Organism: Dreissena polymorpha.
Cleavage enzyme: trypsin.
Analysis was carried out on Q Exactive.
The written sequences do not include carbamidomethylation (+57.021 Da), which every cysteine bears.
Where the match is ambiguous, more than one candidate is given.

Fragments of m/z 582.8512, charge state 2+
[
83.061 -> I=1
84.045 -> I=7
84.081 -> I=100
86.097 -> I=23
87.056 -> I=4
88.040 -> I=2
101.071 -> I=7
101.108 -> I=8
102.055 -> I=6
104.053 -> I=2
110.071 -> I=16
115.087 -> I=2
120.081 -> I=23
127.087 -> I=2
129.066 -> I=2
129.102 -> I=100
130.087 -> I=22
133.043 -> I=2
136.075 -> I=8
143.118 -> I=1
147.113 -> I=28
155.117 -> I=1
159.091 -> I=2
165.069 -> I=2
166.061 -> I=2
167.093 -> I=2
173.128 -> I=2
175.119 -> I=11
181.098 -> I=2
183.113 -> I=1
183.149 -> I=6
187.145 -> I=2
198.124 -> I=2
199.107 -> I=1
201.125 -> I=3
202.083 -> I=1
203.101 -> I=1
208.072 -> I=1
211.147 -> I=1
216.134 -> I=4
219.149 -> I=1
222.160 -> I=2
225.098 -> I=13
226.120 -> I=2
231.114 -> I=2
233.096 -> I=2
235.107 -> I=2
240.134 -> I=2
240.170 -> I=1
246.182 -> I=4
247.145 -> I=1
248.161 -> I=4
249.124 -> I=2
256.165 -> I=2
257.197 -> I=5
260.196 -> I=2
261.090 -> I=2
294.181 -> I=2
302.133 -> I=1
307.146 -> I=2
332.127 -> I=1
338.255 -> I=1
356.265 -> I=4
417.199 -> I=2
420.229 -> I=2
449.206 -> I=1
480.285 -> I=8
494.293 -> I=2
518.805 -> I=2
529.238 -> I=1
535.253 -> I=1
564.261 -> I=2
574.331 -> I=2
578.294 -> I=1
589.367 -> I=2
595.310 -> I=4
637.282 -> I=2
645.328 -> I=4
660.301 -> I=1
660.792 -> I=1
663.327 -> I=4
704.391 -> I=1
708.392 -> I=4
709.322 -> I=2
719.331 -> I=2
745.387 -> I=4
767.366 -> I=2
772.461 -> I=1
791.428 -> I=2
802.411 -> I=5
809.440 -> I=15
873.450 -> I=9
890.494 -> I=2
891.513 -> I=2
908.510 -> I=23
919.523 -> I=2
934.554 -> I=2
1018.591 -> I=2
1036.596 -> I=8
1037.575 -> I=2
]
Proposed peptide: KKVTLDSFVK
Confidence: 99%
Mods: none
Elemental formula: C54H93N13O15
Calculated monoisotopic mass: 1163.6914 Da
Precursor mass error: -3.1 ppm
Matched intensity: 66%
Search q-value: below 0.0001
Taxon: Dreissena polymorpha
Observed mass: 1163.688 Da
Order not fixed by the main ion series: none
Peaks accounted for:
- 147.113: y_1
- 246.182: y_2
- 480.285: y_4
- 595.310: y_5
- 708.392: y_6
- 809.440: y_7
- 908.510: y_8
- 1036.596: y_9
- 518.805: y_9²⁺
- 257.197: b_2
- 356.265: b_3
- 772.461: b_7
- 919.523: b_8
- 1018.591: b_9
- 129.102: y_1-H2O
- 130.087: y_1-NH3
- 791.428: y_7-H2O
- 890.494: y_8-H2O
- 240.170: b_2-NH3
- 338.255: b_3-H2O
- 101.108: a_1
- 417.199: internal TLDS
- 449.206: internal DSFV
- 84.081: imm. K-NH3
- 86.097: imm. L/I
- 88.040: imm. D
- 120.081: imm. F